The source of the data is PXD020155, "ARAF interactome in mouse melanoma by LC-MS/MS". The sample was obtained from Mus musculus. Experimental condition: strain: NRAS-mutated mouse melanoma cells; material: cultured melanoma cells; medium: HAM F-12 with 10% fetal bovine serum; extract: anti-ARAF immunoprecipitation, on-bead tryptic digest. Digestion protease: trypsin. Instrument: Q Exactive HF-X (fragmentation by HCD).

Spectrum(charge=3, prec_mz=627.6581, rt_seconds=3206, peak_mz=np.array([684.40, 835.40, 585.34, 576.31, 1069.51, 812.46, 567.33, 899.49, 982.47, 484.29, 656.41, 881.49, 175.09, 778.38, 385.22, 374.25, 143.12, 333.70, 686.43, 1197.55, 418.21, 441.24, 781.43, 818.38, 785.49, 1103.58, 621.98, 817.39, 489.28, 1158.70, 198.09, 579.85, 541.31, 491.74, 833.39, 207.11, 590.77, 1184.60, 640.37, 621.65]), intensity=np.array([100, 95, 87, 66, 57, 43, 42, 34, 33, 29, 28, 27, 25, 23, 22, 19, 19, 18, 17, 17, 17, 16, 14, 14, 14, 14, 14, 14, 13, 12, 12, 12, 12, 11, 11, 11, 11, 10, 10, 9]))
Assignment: RLDVTVQSFGW[+15.9949]SDRAK (prob. 90%)
PTMs: oxidation on W11
Elemental formula: C82H129N25O26
Share of listed intensity explained: 83%
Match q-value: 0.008
What each peak is: 333.70 -> b6-H2O^2, 374.25 -> y3, 385.22 -> b3, 418.21 -> y7^2, 441.24 -> b8-H2O^2, 484.29 -> b4, 489.28 -> y4, 491.74 -> y8^2, 567.33 -> b5-H2O, 576.31 -> y5, 585.34 -> b5, 590.77 -> y10-NH3^2, 621.65 -> parent-H2O^3, 621.98 -> parent-NH3^3, 656.41 -> a6, 684.40 -> b6, 778.38 -> y6, 812.46 -> b7, 817.39 -> y7-H2O, 818.38 -> y7-NH3, 835.40 -> y7, 881.49 -> b8-H2O, 899.49 -> b8, 982.47 -> y8, 1069.51 -> y9, 1103.58 -> b10, 1197.55 -> y10